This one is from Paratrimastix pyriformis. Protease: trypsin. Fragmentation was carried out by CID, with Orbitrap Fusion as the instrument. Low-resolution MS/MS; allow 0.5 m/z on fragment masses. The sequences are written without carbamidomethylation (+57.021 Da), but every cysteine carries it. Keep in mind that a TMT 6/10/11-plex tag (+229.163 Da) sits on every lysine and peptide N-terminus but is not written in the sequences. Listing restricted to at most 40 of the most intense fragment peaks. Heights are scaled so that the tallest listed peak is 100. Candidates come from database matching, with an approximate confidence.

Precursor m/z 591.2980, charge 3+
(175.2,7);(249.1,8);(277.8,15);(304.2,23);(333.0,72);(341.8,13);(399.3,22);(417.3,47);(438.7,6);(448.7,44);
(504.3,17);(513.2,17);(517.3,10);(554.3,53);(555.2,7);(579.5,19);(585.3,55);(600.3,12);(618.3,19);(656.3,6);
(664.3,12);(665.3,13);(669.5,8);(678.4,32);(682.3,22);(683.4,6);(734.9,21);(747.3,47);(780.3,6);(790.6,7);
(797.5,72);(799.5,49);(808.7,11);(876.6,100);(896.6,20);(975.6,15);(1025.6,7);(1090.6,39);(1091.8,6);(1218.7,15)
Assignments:
- 175.2: y1
- 277.8: y4(2+)
- 304.2: y2
- 341.8: y5(2+)
- 399.3: y6(2+) or y3-H2O
- 417.3: y3
- 438.7: b5(2+)
- 448.7: y7(2+)
- 504.3: y8-H2O(2+)
- 513.2: y8(2+)
- 517.3: b2
- 554.3: y4
- 555.2: y4 M+1
- 585.3: precursor-H2O(3+)
- 600.3: b3-H2O
- 618.3: b3
- 664.3: y5-H2O
- 665.3: y5-NH3
- 669.5: b9-H2O(2+)
- 678.4: b9(2+)
- 682.3: y5
- 683.4: y5 M+1
- 734.9: b10(2+)
- 747.3: b4
- 780.3: y6-NH3
- 790.6: b11-H2O(2+)
- 797.5: y6
- 799.5: b11(2+)
- 876.6: b5
- 896.6: y7
- 975.6: b6
- 1025.6: y8
- 1090.6: b7
- 1218.7: b8
Top hit: WTTEEVDQHLQ[+0.9840]R
Certainty: 99%
Modifications: deamidation on Q11 | Calculated mass: 1770.8740 Da | Intensity explained: 88% | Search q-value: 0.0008 | Taxon: Paratrimastix pyriformis